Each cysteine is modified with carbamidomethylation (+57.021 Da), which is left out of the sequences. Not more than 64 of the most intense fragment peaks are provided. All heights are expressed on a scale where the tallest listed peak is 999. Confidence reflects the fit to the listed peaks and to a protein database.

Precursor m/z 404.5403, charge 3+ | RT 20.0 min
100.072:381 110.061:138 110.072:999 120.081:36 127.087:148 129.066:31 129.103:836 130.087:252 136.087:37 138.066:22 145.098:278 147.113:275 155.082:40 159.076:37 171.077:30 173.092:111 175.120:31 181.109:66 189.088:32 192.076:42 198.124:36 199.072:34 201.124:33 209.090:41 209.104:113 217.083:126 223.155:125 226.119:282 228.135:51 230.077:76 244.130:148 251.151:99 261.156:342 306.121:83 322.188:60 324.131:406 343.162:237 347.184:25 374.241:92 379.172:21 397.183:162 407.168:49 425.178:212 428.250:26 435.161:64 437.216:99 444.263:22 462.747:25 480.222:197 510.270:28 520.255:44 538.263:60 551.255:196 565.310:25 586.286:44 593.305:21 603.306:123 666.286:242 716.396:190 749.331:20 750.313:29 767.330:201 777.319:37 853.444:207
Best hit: ATDAHINDINK (confidence 99%)
Theoretical neutral mass: 1210.5942 Da
Bonds covered: 8 of 10
Source protein: Ribosome-recycling factor (frr, A0AA87TEF2)
Residues the ladder does not order: A1-T2, N7-D8
Peak labels: 110.07 = immonium H, 129.10 = y1-H2O, 130.09 = y1-NH3, 145.10 = a2, 147.11 = y1, 155.08 = b2-H2O, 173.09 = b2, 244.13 = y2-NH3, 261.16 = y2, 322.19 = internal-AHI, 324.13 = internal-DAH, 343.16 = internal-IND, 374.24 = y3, 425.18 = internal-TDAH, 437.22 = internal-DAHI, 462.75 = y8++, 480.22 = internal-HIND, 520.26 = y9++, 586.29 = y5-NH3, 603.31 = y5, 716.40 = y6, 853.44 = y7

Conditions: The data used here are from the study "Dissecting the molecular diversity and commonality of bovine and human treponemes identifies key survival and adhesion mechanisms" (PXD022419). Conditions of this sample: material: cell pellet. Proteolysis: trypsin. The instrument was Q Exactive.